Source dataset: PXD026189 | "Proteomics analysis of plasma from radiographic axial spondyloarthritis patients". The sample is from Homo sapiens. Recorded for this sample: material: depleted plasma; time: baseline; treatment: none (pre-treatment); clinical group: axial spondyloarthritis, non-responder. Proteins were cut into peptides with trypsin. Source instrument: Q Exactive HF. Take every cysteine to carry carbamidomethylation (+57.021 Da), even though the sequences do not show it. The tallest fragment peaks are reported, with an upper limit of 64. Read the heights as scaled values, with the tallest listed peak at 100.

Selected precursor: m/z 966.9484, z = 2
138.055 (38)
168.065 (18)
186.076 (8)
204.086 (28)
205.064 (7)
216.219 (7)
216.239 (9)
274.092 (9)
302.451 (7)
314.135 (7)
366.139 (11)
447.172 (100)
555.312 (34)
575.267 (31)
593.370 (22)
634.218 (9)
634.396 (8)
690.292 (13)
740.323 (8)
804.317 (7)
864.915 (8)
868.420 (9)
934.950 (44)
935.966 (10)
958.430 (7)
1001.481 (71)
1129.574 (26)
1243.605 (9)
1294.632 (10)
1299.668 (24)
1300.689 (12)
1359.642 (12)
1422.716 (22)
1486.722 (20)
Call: GM[Oxidation]ADQDGLKPTIDKPSED
Certainty: 0.90
PTMs: oxidation on M2
Formula: C79H129N21O33S
Mass error: +2.1 ppm
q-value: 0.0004
Protein: Inter-alpha-trypsin inhibitor heavy chain H1 (ITIH1, P19827)
Residues: 613-630
Organism: Homo sapiens
Residues whose order the peaks leave open: G1-M2, A3-D6, G7-L8, P10-I12, P15-D18
Explained peaks: 447.172 -> y4 | 575.267 -> y5 | 690.292 -> y6 | 1001.481 -> y9 | 1129.574 -> y10 | 1299.668 -> y12 | 864.915 -> y16^2 | 205.064 -> b2 | 634.218 -> b6 | 804.317 -> b8 | 1243.605 -> b12 | 1486.722 -> b14 | 740.323 -> b8-CH4SO | 868.420 -> b9-CH4SO | 1294.632 -> b13-CH4SO | 1422.716 -> b14-CH4SO | 934.950 -> p-CH4SO^2 | 958.430 -> p-NH3^2 | 314.135 -> int(PSE) | 555.312 -> int(PTIDK)